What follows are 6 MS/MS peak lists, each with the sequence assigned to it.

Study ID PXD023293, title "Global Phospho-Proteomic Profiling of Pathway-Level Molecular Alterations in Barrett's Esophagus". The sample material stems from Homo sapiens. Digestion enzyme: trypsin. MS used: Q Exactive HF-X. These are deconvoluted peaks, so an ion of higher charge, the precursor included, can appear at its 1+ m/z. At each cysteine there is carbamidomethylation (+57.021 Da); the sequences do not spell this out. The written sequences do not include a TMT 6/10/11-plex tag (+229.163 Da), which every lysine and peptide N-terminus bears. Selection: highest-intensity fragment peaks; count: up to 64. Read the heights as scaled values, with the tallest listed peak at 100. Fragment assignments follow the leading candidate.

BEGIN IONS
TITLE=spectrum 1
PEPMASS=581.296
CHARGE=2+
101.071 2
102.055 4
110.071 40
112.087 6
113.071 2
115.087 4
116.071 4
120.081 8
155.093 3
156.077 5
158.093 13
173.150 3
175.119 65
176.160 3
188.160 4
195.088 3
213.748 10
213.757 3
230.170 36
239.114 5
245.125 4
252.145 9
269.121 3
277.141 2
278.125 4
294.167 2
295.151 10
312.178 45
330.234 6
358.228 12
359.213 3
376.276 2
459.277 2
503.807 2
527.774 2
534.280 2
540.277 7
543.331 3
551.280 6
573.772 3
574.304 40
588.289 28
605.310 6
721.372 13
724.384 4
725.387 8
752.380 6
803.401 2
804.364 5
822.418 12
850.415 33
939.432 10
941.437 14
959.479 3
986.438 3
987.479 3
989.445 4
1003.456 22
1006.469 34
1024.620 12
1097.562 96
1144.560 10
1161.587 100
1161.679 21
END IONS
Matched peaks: y1 175.119, y2 312.178, y4 588.289, y6 804.364, b1 358.228, b2 459.277, b3 574.304, b4 721.372, b5 850.415, b6 987.479, y1-NH3 158.093, y2-H2O 294.167, y2-NH3 295.151, a1 330.234, a5 822.418, a6 959.479, p 1161.587, imm. Q 101.071, imm. E 102.055, imm. H 110.071, imm. R-NH3 112.087, imm. F 120.081, cleaved tag 230.170
Peptide call: QTDFEHR
Certainty: 95%
Competing matches: none close
Monoisotopic mass: 1160.5777 Da
Intensity explained: 58%
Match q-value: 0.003

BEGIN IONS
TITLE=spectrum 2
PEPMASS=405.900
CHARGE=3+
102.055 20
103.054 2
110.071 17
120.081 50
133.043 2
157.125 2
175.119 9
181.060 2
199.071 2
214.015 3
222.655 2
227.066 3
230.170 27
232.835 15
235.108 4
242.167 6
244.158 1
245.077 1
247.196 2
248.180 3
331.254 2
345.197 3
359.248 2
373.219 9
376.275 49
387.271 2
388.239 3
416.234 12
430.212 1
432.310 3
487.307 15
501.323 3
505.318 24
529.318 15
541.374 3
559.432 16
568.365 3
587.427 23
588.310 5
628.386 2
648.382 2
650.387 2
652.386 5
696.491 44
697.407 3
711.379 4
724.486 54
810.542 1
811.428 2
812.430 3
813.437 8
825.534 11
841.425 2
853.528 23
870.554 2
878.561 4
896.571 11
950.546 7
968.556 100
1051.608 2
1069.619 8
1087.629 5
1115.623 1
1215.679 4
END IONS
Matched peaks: y1 175.119, y3 373.219, y5 588.310, b1 345.197, b2 416.234, b3 529.318, b4 628.386, b5-H2O 697.407, a2 388.239, a3 501.323, cleaved tag 230.170
Peptide call: DALVSQPTR
Certainty: 90%
Competing matches: none close
Monoisotopic mass: 1214.6822 Da
Intensity explained: 14%
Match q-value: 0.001
From protein: Collagen alpha-1(XIV) chain (COL14A1, Q05707)

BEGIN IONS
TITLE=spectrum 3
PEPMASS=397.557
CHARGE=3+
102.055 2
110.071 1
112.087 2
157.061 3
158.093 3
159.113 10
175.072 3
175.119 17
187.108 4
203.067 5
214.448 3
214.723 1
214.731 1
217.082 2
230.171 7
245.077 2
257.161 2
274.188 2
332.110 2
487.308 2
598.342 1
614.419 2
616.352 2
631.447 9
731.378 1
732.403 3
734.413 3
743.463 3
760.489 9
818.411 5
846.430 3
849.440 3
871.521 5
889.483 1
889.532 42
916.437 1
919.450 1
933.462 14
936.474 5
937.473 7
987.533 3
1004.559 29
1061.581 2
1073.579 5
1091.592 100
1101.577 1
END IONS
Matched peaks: y1 175.119, y2 274.188, b4 616.352, b5 731.378, b6 818.411, y1-NH3 158.093, y2-NH3 257.161, b4-H2O 598.342, imm. R-NH3 112.087, cleaved tag 230.171
Peptide call: TDAVDSVVR
Certainty: 90%
Competing matches: none close
Monoisotopic mass: 1189.6506 Da
Intensity explained: 13%
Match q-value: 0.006
From protein: Staphylococcal nuclease domain-containing protein 1 (SND1, Q7KZF4)

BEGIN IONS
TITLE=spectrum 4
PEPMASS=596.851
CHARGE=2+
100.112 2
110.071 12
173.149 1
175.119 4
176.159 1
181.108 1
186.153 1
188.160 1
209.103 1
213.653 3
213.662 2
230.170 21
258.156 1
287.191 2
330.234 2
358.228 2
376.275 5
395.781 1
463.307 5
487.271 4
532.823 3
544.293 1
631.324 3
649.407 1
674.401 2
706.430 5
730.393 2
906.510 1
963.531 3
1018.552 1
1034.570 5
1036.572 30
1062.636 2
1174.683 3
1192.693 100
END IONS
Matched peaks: y1 376.275, y2 463.307, y4 649.407, y5 706.430, y7 906.510, b1 287.191, b2 358.228, b3 487.271, b4 544.293, b5 631.324, b6 730.393, a2 330.234, p 1192.693, cleaved tag 230.170
Peptide call: GAEGSVSK
Certainty: 90%
Competing matches: none close
Monoisotopic mass: 1191.6865 Da
Intensity explained: 65%
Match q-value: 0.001
From protein: A-kinase anchor protein 9 (AKAP9, Q99996)

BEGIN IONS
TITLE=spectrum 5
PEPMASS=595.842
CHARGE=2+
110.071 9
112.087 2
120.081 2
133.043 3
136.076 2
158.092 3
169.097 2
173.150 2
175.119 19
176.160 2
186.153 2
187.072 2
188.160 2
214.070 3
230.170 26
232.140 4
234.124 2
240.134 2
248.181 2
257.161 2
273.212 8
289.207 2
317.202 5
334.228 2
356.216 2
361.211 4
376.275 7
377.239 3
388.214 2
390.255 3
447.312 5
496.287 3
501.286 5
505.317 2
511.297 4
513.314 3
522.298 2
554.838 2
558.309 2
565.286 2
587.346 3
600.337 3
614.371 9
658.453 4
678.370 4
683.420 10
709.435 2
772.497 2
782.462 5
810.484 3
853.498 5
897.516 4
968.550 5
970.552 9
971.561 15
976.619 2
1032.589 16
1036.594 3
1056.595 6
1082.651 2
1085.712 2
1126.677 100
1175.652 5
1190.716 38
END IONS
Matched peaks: y1 175.119, y5 513.314, y5 2+ 257.161, b1 317.202, b3 565.286, b4 678.370, y1-NH3 158.092, y5-NH3 496.287, y7-CH4SO 709.435, y8-CH4SO 810.484, b3-CH4SO 501.286, b4-CH4SO 614.371, b6-CH4SO 782.462, b7-CH4SO 853.498, a1 289.207, a2 390.255, imm. R-NH3 112.087, cleaved tag 230.170
Peptide call: STM(ox)LPAAVR
Certainty: 90%
Competing matches: none close
Monoisotopic mass: 1189.6692 Da
Intensity explained: 25%
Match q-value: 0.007
From protein: Protein transport protein Sec24D (SEC24D, O94855)

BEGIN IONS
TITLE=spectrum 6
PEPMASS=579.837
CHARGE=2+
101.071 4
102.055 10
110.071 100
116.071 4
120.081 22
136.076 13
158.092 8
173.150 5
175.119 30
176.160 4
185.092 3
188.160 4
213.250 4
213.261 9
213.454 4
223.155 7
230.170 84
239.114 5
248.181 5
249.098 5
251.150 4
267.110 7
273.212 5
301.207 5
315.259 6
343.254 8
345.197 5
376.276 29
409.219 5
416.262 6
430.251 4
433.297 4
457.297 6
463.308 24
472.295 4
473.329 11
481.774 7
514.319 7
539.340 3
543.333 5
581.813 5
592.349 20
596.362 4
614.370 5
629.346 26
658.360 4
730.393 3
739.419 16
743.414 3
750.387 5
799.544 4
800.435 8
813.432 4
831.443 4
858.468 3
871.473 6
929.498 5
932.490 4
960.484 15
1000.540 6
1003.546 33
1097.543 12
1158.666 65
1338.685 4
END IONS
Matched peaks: y1 175.119, y4 416.262, y8 858.468, b1 301.207, b2 430.251, b3 543.333, b4 614.370, b5 743.414, b6 800.435, b7 871.473, y1-NH3 158.092, b4-H2O 596.362, a1 273.212, p 1158.666, imm. E 102.055, cleaved tag 230.170
Peptide call: AELAEGALR
Certainty: 90%
Competing matches: none close
Monoisotopic mass: 1157.6607 Da
Intensity explained: 34%
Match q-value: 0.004
From protein: AP-4 complex subunit mu-1 (AP4M1, O00189)